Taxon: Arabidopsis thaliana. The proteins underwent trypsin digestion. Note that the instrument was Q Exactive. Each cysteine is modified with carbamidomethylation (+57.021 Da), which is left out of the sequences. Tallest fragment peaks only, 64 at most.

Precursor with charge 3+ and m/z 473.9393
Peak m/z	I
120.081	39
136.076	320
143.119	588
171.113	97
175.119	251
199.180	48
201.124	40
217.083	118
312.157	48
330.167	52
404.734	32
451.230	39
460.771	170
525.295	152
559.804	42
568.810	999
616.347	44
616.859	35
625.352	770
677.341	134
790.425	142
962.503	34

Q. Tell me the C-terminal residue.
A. Arginine (R).

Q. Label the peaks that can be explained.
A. {"175.119": "y1 +R", "451.230": "y3 +FE", "460.771": "y7++", "525.295": "y8++ +E", "568.810": "y9++ +S", "625.352": "y10++ +I", "171.113": "b2 +GL", "677.341": "y5-NH3", "790.425": "y6-NH3", "559.804": "y9-H2O++", "616.347": "y10-H2O++", "143.119": "a2", "201.124": "int. IS", "217.083": "int. SE", "312.157": "int. ISE-H2O", "330.167": "int. ISE", "120.081": "Imm-F"}

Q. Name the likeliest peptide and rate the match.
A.
#1 GLISEIISRFER: 0.99

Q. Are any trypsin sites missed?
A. Yes, 1: after R9.

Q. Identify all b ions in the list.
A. b2.

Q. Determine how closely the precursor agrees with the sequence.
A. That is an error of +5.6 ppm, since the calculated m/z is 473.9367.